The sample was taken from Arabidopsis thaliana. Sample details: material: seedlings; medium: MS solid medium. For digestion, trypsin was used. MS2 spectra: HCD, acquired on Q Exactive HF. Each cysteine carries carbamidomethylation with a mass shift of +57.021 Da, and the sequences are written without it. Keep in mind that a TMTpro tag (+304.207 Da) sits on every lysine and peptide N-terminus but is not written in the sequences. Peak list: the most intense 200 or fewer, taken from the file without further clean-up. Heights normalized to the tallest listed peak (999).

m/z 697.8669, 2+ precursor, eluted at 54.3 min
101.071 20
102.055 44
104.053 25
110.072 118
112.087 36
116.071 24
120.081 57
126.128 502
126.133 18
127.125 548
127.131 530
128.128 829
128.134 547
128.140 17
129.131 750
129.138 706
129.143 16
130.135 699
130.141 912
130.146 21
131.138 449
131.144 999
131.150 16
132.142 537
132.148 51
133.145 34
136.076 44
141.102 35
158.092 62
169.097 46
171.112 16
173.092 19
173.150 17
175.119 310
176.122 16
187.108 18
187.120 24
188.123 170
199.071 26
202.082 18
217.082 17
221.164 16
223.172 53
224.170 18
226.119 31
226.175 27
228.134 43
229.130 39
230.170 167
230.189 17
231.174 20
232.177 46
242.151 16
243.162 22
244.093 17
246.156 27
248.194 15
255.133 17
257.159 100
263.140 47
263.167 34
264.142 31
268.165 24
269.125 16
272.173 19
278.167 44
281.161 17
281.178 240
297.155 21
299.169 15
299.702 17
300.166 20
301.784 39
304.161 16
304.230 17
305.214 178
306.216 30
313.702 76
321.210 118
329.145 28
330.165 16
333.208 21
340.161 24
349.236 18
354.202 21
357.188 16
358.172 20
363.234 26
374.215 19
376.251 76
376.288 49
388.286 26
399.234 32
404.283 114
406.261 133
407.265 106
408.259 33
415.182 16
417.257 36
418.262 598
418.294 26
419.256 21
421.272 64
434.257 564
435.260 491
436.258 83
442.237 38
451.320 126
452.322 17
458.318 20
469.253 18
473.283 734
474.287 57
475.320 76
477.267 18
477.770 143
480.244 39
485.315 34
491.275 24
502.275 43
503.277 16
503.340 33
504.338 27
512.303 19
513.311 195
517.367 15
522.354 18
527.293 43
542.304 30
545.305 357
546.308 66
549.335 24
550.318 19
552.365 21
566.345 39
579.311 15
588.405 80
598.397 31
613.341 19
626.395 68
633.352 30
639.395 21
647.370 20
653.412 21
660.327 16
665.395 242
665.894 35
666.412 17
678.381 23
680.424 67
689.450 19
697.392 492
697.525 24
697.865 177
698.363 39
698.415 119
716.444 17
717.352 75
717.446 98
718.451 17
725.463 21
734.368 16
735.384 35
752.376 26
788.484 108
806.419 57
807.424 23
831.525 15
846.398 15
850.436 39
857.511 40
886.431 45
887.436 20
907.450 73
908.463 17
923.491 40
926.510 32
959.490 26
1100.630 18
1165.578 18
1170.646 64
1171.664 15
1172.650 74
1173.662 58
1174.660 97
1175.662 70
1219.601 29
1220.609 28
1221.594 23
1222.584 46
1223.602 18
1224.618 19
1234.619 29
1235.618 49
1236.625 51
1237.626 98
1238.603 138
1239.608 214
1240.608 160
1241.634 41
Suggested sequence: MLEGDGLAER
Estimated confidence: probable
Modifications: only the fixed ones
Precursor mass error: -0.3 ppm
Matched intensity: 51%
Cleavages seen: 8 of 9
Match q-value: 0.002
Labelled peaks:
y1: 175.12
y2: 304.16
y5: 545.31
y6: 660.33
y7: 717.35
y8: 846.40
y9: 959.49
y9++: 480.24
b1: 436.26
b2: 549.34
b3: 678.38
b5: 850.44
b6: 907.45
y1-NH3: 158.09
y3-H2O: 357.19
y3-NH3: 358.17
y5-H2O: 527.29
a1: 408.26
parent++: 697.87
immonium E: 102.06
immonium M: 104.05
immonium R-NH3: 112.09
whole tag: 305.21
reporter ion: 126.13
reporter ion: 126.13
reporter ion: 127.13
reporter ion: 127.13
reporter ion: 128.13
reporter ion: 128.13
reporter ion: 128.14
reporter ion: 129.13
reporter ion: 129.14
reporter ion: 129.14
reporter ion: 130.14
reporter ion: 130.14
reporter ion: 130.15
reporter ion: 131.14
reporter ion: 131.14
reporter ion: 131.15
reporter ion: 132.14
reporter ion: 132.15
reporter ion: 133.15
y1 isotope: 176.12
whole tag isotope: 306.22
y5 isotope: 546.31
parent++ isotope: 698.36